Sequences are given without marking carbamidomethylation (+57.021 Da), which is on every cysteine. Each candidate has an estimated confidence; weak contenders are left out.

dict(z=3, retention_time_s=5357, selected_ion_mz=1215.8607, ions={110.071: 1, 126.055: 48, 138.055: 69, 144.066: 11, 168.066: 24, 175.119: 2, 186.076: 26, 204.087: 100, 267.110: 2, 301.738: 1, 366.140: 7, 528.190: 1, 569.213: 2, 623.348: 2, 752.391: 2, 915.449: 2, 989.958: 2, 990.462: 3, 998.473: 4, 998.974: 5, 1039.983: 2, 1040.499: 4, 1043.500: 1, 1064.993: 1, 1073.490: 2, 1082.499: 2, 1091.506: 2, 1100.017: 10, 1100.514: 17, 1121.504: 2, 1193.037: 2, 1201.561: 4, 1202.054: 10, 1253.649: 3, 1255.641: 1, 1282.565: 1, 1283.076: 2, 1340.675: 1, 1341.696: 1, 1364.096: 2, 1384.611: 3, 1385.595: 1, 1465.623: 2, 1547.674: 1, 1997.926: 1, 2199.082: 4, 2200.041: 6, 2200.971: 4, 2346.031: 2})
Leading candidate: HENTSSSPIQYEFSLTR, glycosylated (about 1648 Da of glycan, composition uncertain), taking the precursor as the M+2 isotope peak (fairly confident)
Measured neutral mass: 3644.560 Da
Ions assigned: {"110.07": "imm H", "138.06": "ox HexNAc fragment", "144.07": "ox HexNAc fragment", "168.07": "ox HexNAc-2H2O", "175.12": "y1", "186.08": "ox HexNAc-H2O", "204.09": "ox HexNAc", "267.11": "b2", "366.14": "ox HexHexNAc", "528.19": "ox Hex2HexNAc", "623.35": "y5", "752.39": "y6", "915.45": "y7", "998.47": "Y0(2+)", "998.97": "Y0(2+) iso1", "1043.50": "y8", "1100.02": "Y1(2+)", "1100.51": "Y1(2+) iso1", "1201.56": "Y2(2+)", "1202.05": "Y2(2+) iso1", "1253.65": "y10", "1282.57": "Y3(2+)", "1283.08": "Y3(2+) iso1", "1340.68": "y11"}

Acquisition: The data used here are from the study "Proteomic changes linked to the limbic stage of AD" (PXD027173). The material is from Homo sapiens. Conditions of this sample: material: brain tissue, entorhinal cortex; clinical group: Alzheimer's disease (Braak stage III-IV); extract: NAS-d3 chemical acetylation, unenriched peptides (global proteome and acetylome). Proteins were cut into peptides with trypsin. Measured on Q Exactive HF (HCD).